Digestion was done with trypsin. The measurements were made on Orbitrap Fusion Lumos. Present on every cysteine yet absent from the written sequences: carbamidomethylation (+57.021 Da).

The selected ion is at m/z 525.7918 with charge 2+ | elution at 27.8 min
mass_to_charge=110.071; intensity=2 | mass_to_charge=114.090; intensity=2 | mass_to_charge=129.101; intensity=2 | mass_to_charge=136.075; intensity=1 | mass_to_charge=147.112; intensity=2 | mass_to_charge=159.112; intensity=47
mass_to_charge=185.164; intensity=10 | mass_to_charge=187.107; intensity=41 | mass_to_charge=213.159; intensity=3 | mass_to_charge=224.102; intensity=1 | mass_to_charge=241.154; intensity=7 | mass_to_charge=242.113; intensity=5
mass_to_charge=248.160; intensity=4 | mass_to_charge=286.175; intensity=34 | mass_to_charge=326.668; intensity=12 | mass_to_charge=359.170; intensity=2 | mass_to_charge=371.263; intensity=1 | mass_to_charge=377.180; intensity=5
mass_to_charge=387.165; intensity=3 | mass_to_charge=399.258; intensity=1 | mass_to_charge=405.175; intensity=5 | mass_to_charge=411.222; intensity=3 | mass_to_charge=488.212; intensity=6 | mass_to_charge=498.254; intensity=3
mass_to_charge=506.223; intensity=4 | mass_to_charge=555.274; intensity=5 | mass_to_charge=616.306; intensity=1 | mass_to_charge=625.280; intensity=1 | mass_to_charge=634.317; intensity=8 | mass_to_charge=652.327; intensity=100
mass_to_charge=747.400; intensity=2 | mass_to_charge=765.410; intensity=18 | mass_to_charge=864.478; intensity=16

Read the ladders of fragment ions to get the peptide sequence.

The neutral mass of the precursor (m/z 525.7918, 2+) is 1049.569 Da.

y ions read from the C-terminal end; the starting point is water plus a proton (19.018):
y1 147.112: +128.094 = K
y2 248.160: +101.048 = T
y3 411.222: +163.062 = Y
y4 498.254: +87.032 = S
y5 555.274: +57.020 = G
y6 652.327: +97.053 = P
y7 765.410: +113.083 = L/I
y8 864.478: +99.068 = V
Step from the final y ion to the whole peptide (MH+): 186.10 = a gap that may be W, or S + V (this step gives no order)

From a start of one proton (1.007), the b ions read from the N-terminal end:
b2 187.107: +186.100 = a gap that may be S + V (this step gives no order)
b3 286.175: +99.068 = V
b4 399.258: +113.083 = L/I

These steps get as far as <gap 186.100>VLPGSYTK, leaving the gaps open. Leu and Ile weigh the same, so both are written L.

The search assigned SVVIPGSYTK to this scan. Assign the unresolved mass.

- SV: calculated 186.100, observed 186.100
The peptide's calculated mass is 1049.576 Da.

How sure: high, 99%
Annotated peaks: 129.101: y1-H2O | 136.075: imm. Y | 147.112: y1 | 159.112: a2 | 185.164: VI-CO internal | 187.107: b2 | 213.159: VI internal | 224.102: PGS-H2O internal | 242.113: PGS internal | 248.160: y2 | 286.175: b3 | 326.668: y6(2+) | 371.263: a4 | 399.258: b4 | 405.175: PGSY internal | 411.222: y3 | 498.254: y4 | 506.223: PGSYT internal | 555.274: y5 | 634.317: y6-H2O | 652.327: y6 | 747.400: y7-H2O | 765.410: y7 | 864.478: y8